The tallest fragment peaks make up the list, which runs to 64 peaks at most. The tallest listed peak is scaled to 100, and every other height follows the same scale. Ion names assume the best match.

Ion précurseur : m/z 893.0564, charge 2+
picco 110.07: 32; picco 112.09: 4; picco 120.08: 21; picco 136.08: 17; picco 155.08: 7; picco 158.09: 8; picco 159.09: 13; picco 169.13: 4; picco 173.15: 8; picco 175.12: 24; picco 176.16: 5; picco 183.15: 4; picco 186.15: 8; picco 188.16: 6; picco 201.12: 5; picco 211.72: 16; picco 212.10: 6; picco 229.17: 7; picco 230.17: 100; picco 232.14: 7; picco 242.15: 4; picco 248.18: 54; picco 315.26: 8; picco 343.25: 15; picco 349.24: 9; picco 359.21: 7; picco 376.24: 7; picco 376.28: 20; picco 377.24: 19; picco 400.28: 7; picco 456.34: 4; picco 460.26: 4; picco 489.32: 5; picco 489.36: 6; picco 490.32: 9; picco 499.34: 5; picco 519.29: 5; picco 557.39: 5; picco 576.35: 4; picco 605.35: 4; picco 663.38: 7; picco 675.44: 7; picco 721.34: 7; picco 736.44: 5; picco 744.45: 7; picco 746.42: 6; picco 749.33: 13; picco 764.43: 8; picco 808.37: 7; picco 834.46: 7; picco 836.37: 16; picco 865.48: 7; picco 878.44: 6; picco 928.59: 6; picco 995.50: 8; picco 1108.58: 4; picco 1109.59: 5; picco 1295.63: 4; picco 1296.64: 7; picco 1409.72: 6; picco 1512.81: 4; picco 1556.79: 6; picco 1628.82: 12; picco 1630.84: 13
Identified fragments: y_1 +K[TMT6plex] = 376.28 | y_2 +L = 489.36 | y_3 +W = 675.44 | y_6 +GPV = 928.59 | b_1 +[TMT6plex]-L = 343.25 | b_2 +G = 400.28 | b_3 +V = 499.34 | b_6 +GTS = 744.45 | a_1 = 315.26 | Imm-W = 159.09 | whole tag = 230.17
Proposed peptide: [TMT6plex]-LGVGTSIGPVWLK[TMT6plex] [good]
Mods: a TMT 6/10/11-plex tag on the N-terminus and a TMT 6/10/11-plex tag on K13; Molecular formula: C79[13C]8H143N17[15N]2O20; Matched intensity: 28%; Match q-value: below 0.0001; Taxon: Synechococcus elongatus; Order not shown by the fragments: G4-S6, G8-V10

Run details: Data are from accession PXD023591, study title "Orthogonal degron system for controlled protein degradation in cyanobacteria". The biological source of the sample is Synechococcus elongatus PCC 7942 = FACHB-805. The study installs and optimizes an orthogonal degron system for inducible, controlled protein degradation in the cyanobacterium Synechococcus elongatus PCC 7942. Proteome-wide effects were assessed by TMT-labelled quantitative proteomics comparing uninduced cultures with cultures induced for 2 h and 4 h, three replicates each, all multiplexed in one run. Sample details: strain: PCC 7942; method: TMT labelling, nanoLC-MS/MS Q Exactive HF-X, HCD DDA; mixed conditions: uninduced, 2 h induced, 4 h induced degron system (3 replicates each). Protein cleavage by trypsin.